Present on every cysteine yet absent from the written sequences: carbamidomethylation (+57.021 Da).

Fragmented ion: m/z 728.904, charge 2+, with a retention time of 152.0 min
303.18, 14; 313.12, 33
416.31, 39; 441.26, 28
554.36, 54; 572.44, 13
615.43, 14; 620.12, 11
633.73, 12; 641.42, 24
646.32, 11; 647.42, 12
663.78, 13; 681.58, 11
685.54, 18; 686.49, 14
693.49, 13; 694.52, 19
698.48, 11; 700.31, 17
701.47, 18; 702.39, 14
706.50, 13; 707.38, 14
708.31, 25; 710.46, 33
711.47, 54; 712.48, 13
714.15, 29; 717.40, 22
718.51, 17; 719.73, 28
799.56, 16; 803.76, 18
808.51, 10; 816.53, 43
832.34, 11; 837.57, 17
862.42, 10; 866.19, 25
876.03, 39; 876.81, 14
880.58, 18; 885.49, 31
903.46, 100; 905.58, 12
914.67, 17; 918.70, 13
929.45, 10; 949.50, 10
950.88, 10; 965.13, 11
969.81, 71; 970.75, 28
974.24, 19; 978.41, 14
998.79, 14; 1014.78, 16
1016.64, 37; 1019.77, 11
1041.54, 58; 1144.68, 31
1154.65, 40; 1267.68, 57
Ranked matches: unassigned
Precursor neutral mass: 1455.793 Da

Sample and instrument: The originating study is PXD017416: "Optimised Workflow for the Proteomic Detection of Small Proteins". The sample was sourced from Bacillus subtilis subsp. subtilis str. 168. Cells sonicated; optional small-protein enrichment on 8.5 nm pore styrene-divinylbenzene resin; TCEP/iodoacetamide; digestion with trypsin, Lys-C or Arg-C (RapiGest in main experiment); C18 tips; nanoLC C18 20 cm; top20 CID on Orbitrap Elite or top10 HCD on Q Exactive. Sample conditions: strain: 168 trp+; material: cells; extract: Lys-C digest; method: LTQ Orbitrap Elite, CID. The protease used was trypsin. Method used for fragmentation: CID. Fragment masses are of low resolution, good to about 0.5 m/z.